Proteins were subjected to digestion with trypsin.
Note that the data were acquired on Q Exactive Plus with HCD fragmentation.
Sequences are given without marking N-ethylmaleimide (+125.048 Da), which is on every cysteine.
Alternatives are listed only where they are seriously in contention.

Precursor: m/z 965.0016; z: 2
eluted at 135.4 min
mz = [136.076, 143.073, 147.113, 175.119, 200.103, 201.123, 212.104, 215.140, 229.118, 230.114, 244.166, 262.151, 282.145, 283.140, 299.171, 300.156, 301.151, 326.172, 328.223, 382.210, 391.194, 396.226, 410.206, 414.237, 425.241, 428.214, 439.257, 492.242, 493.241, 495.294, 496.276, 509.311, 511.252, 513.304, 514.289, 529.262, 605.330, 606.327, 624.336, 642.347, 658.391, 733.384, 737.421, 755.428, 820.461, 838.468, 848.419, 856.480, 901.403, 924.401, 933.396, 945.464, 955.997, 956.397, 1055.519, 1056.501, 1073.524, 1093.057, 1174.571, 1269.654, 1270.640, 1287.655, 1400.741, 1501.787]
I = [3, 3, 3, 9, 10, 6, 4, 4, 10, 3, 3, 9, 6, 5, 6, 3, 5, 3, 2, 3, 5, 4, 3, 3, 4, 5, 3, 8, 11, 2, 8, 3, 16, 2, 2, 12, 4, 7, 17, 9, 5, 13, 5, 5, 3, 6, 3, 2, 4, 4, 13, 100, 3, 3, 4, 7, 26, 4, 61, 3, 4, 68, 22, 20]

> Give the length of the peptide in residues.
Residues: 17.

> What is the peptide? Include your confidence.
EVAQTILTQPDQLTESR (0.99)

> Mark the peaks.
y1+ (175.119), internal AQ (200.103), a2+ (201.123), internal QT-H2O (212.104), internal TI (215.140), b2+ (229.118), internal QT (230.114), y2+ (262.151), b3-H2O+ (282.145), internal AQT-H2O (283.140), internal VAQ (299.171), b3+ (300.156), internal AQT (301.151), internal TIL (328.223), y3+ (391.194), b4-H2O+ (410.206), internal AQTI (414.237), b4+ (428.214), y4+ (492.242), b5-H2O+ (511.252), b5+ (529.262), y5+ (605.330), b6-H2O+ (624.336), b6+ (642.347), y6+ (733.384), b7-H2O+ (737.421), b7+ (755.428), b8-H2O+ (838.468), y7+ (848.419), b8+ (856.480), y8+ (945.464), precursor-H2O++ (955.997), y9-H2O+ (1055.519), y9-NH3+ (1056.501), y9+ (1073.524), y10+ (1174.571), y11-H2O+ (1269.654), y11-NH3+ (1270.640), y11+ (1287.655), y12+ (1400.741), y13+ (1501.787)

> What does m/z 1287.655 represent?
m/z 1287.655 corresponds to y11+, i.e. the last 11 residues (LTQPDQLTESR), charge 1+.